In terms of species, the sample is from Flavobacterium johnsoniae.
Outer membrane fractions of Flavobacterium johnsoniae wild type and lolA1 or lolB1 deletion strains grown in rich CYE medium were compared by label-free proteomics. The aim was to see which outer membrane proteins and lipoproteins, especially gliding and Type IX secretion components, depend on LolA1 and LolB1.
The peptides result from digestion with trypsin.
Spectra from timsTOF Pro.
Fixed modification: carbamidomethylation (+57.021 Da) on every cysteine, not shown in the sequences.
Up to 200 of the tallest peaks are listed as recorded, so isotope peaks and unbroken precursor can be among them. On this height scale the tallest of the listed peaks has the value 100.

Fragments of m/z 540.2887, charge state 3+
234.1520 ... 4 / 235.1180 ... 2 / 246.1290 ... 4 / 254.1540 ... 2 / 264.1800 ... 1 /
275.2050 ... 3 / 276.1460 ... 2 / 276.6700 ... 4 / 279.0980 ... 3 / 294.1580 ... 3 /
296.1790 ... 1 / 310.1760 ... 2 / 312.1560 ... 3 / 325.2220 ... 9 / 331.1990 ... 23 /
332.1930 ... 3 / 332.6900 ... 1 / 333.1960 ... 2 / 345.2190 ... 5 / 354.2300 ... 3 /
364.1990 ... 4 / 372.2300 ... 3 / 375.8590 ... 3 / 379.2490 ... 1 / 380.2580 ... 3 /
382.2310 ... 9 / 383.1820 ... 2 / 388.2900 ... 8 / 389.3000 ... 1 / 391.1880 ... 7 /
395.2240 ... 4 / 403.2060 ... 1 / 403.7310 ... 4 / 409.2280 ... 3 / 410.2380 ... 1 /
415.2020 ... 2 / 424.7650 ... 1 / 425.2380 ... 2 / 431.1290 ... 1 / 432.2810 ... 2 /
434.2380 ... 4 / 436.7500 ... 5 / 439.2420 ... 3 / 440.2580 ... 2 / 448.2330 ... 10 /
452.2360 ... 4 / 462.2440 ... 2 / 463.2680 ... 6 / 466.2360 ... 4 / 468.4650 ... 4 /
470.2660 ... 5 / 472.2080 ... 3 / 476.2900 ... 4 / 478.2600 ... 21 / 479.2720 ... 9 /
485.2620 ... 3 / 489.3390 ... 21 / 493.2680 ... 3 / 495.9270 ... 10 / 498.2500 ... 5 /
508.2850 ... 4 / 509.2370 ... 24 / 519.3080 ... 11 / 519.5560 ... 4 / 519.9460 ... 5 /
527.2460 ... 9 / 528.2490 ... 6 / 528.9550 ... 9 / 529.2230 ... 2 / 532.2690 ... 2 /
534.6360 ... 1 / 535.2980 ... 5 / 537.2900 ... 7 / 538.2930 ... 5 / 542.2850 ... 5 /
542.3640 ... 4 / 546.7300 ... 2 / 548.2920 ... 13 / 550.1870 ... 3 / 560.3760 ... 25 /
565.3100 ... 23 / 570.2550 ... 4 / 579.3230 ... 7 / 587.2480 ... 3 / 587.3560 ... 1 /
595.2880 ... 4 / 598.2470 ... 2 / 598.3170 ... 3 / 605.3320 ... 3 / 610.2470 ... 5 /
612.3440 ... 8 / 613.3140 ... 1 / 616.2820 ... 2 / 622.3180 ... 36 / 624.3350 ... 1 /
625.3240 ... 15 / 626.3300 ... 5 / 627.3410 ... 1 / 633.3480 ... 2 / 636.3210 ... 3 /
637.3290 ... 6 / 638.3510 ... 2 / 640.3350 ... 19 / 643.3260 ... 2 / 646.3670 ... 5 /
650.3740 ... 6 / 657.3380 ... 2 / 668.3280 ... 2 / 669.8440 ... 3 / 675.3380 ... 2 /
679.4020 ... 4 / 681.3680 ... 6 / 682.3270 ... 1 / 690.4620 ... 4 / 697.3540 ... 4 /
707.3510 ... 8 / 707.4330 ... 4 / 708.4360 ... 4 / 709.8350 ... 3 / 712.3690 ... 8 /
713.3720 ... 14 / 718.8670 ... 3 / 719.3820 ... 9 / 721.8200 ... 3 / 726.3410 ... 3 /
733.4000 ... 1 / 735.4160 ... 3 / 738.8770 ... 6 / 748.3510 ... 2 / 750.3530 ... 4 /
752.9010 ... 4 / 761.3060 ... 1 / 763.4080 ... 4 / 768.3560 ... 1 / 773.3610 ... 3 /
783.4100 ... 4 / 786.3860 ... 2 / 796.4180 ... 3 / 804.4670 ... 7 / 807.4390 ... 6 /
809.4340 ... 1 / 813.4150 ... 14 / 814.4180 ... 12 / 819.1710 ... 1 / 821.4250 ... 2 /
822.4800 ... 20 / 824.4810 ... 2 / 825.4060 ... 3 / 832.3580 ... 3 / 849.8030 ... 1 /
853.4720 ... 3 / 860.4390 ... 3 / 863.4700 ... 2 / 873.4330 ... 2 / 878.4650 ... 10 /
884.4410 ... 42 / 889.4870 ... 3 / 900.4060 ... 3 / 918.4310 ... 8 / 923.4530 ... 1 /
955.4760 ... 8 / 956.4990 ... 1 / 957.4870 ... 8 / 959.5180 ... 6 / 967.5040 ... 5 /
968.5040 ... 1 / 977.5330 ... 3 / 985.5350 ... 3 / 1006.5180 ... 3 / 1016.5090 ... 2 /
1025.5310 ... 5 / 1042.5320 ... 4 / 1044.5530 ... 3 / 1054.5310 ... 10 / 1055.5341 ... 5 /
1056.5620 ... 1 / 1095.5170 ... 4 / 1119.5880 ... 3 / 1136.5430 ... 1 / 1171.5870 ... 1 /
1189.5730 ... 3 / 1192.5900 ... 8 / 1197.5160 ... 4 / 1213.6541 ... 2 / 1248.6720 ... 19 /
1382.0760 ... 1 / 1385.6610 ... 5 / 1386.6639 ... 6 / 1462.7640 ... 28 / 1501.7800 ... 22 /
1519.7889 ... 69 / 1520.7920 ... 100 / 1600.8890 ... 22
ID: VGTIGHVAATSFFPSK - 99%
Elemental formula: C75H115N19O21 | Precursor mass error: -4.5 ppm | Matched intensity: 34% | Cleavages seen: 11 of 15 | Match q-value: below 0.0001
Peak identities: 294.16 = internal-GHV | 331.20 = y3 | 332.69 = b7++ | 403.73 = b9++ | 410.24 = b5-H2O | 478.26 = y4 | 565.31 = b6 | 625.32 = y5 | 626.33 = y5 M+1 | 646.37 = b7-H2O | 681.37 = y13++ | 712.37 = y6 | 735.42 = b8 | 813.42 = y7 | 814.42 = y7 M+1 | 884.44 = y8 | 889.49 = b10-H2O | 955.48 = y9 | 1462.76 = y14 | 1501.78 = y15-H2O | 1519.79 = y15 | 1520.79 = y15 M+1